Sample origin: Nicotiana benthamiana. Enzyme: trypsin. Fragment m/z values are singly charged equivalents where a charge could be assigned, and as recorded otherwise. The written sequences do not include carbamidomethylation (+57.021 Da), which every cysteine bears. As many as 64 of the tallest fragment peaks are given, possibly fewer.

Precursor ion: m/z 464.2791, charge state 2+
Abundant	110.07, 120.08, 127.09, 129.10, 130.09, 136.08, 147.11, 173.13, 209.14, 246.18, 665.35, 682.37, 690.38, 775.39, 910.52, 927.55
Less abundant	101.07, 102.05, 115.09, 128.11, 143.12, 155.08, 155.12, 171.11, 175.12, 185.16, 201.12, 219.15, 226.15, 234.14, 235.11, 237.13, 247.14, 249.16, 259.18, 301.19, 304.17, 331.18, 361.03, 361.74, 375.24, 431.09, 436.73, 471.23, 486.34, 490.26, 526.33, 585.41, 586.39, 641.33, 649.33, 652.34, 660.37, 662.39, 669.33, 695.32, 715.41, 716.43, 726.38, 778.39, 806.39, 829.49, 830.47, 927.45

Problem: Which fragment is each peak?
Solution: {"y1+": 147.11, "y2+": 246.18, "b1+": 155.12, "b6+": 682.37, "y1-H2O+": 129.10, "y1-NH3+": 130.09, "b6-NH3+": 665.35, "prec+": 927.55, "immonium E": 102.05}

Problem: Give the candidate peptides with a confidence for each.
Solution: {"(+26)-KGELLDVK": "85%"}

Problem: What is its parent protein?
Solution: Large ribosomal subunit protein bL9c (LOC104245891, A0A1U7YM30, Nicotiana sylvestris), residues 59 to 66; number of other genes with the same peptide: 2.

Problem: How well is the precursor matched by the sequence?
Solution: Calculation gives m/z 464.2791, hence an error of 0.0 ppm.